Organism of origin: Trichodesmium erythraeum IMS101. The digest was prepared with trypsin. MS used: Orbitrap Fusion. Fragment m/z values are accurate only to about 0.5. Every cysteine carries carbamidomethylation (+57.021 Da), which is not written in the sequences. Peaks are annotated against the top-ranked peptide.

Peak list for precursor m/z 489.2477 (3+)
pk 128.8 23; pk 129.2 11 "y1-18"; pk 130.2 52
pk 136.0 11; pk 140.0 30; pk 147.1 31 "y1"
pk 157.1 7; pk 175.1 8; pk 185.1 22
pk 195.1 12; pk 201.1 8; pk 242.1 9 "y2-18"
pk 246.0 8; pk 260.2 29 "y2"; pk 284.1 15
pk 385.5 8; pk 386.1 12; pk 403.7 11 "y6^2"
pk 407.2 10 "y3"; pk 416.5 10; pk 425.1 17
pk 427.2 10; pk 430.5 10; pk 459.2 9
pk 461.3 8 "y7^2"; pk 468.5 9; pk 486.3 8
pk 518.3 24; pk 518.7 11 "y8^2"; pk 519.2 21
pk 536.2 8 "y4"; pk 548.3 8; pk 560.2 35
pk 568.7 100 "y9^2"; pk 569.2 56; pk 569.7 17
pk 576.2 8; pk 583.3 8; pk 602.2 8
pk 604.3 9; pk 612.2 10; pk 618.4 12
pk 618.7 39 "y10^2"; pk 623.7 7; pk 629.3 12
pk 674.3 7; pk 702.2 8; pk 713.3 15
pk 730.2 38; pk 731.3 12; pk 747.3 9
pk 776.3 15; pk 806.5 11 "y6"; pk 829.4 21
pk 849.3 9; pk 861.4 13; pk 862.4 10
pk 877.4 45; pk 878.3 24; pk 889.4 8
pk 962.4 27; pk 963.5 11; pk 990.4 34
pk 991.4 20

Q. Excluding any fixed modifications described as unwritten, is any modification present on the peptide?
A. No, nothing to report.

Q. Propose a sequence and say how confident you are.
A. ETVTNDRNEFLK
Match probability: 0.99

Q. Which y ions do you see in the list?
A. y1, y2, y3, y4, y6, y7, y8, y9 and y10.

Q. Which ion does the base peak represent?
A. Assignment for m/z 568.7: y9^2, i.e. the last 9 residues (TNDRNEFLK), charge 2+.